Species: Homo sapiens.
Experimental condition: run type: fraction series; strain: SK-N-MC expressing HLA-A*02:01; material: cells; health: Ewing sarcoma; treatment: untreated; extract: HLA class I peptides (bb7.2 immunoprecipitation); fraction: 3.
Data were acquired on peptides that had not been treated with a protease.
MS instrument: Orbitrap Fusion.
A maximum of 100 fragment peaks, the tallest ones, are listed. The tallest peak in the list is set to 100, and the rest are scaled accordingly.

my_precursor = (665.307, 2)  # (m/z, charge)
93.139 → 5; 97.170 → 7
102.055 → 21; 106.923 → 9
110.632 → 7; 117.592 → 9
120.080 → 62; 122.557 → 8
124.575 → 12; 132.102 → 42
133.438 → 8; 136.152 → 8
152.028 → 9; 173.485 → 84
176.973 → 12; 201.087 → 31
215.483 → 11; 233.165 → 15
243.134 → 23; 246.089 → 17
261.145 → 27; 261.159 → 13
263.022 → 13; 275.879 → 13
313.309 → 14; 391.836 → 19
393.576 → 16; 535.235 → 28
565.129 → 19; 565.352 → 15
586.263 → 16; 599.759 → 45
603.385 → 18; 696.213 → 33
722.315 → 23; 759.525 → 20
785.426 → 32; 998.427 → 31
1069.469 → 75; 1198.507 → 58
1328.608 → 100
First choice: FLSENMEFAEL
Certainty: 99%
Elemental formula: C60H88N12O20S
Share of listed intensity explained: 38%
Bond coverage: 5 of 10
Protein match: Methylcrotonoyl-CoA carboxylase subunit alpha, mitochondrial (MCCC1, Q96RQ3)
Position in protein: 131-141
Protein's organism: Homo sapiens
Precursor neutral mass: 1328.599 Da
Residues whose order the peaks leave open: F1-L2, S3-M6, E7-F8
Peaks accounted for:
102.055  imm. E
120.080  imm. F
132.102  y1
233.165  a2
243.134  y2-H2O
261.145  y2
261.159  b2
722.315  b6
998.427  b8
1069.469  b9
1198.507  b10